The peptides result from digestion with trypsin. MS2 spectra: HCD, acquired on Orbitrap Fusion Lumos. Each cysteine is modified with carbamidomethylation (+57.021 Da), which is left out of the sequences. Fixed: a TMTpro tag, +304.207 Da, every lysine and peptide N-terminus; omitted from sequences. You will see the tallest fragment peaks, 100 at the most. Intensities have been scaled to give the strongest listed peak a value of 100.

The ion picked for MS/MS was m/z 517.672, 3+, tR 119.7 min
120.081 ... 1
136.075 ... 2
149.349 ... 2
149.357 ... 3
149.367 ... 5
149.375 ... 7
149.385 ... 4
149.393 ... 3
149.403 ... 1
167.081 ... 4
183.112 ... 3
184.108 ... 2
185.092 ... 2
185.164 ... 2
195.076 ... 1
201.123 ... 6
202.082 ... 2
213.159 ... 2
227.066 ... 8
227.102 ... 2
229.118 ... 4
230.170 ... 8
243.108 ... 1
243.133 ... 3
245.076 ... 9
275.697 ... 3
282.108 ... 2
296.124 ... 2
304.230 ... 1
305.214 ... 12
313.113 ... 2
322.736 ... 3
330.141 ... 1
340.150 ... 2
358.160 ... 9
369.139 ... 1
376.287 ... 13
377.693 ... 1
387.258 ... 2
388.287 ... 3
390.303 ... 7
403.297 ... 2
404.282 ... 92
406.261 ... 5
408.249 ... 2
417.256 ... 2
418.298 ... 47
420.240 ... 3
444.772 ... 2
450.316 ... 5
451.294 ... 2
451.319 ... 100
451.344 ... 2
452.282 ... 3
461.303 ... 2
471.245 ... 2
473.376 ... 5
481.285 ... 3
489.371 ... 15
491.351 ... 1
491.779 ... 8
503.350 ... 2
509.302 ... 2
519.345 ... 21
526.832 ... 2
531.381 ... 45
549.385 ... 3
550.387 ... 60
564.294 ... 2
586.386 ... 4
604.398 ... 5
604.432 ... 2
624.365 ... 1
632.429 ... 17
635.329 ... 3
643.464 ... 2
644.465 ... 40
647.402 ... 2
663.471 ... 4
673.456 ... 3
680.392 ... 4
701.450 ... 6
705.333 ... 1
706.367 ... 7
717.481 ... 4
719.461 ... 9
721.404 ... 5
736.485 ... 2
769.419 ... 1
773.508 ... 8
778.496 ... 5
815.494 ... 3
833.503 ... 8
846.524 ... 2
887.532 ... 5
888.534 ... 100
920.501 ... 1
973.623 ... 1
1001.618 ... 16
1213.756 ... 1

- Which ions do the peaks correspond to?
  y1 at 451.319, y2 at 550.387, y2^2 at 275.697, y3 at 663.471, y4 at 778.496, b1 at 418.298, b2 at 531.381, b3 at 644.465, b4 at 773.508, b5 at 888.534, b6 at 1001.618, a1 at 390.303, a6 at 973.623, internal LV-CO at 185.164, internal DL-CO at 201.123, internal LV at 213.159, internal ED-H2O at 227.066, internal DL at 229.118, internal LE at 243.133, internal ED at 245.076, internal LED-H2O at 340.150, internal LED at 358.160, internal LLED at 471.245, whole tag at 305.214

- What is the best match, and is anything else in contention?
  LLLEDLVK
Confidence: almost certain, 99%

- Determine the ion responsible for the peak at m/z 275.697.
  mz=275.697; ion=y2^2; description=the last 2 residues (VK), charge 2+

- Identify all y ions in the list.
  y1, y2, y3 and y4.

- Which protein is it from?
  Acetyl-CoA carboxylase 1 (ACACA, Q13085), residues 2222 to 2229.